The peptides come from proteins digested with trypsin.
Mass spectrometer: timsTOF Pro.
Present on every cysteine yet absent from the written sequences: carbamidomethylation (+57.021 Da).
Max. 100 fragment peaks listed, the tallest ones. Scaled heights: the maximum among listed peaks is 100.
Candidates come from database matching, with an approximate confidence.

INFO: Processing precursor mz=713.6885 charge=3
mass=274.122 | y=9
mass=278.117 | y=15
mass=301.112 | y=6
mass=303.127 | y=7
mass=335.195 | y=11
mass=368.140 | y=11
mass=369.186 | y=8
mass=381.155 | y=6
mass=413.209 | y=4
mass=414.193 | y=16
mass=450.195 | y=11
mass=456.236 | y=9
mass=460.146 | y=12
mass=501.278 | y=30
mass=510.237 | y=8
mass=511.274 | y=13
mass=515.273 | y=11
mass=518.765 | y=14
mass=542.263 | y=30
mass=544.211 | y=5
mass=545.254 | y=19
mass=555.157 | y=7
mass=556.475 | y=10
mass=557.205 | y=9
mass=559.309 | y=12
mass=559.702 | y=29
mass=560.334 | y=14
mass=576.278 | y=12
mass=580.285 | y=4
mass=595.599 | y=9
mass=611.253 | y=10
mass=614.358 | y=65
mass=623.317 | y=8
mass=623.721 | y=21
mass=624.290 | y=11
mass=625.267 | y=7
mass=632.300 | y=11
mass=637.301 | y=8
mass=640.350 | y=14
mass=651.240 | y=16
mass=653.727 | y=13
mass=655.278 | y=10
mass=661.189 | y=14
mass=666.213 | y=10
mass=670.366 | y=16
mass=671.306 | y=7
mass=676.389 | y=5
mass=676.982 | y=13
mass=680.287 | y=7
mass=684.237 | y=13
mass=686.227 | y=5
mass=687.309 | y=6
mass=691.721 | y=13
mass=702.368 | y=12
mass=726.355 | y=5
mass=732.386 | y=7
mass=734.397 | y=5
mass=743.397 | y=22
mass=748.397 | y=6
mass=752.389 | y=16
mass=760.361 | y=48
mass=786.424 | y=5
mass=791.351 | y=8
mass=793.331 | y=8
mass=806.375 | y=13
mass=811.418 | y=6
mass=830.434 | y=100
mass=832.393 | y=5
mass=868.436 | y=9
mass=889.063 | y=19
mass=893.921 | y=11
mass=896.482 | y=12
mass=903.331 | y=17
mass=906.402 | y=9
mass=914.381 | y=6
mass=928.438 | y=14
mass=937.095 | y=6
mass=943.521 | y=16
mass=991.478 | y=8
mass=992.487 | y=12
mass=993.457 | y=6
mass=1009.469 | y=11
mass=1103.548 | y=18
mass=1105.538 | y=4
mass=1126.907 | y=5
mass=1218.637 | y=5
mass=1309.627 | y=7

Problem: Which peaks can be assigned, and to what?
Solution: 501.278 y4; 614.358 y5; 743.397 y6; 830.434 y7; 943.521 y8; 1103.548 y9; 301.112 b3; 414.193 b4; 542.263 b5; 760.361 b7; 1309.627 b11; 671.306 b6-18; 906.402 b8-17

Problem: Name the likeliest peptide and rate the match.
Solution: QGDIQFAYICISEIPQTR
Assignment confidence: 99%
Other candidates: nothing close

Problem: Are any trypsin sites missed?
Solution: There are none.

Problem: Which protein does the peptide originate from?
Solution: Phospholipase A1 member A (LOC113053400, A0A6P6KRQ9, Carassius auratus), residues 411 to 428.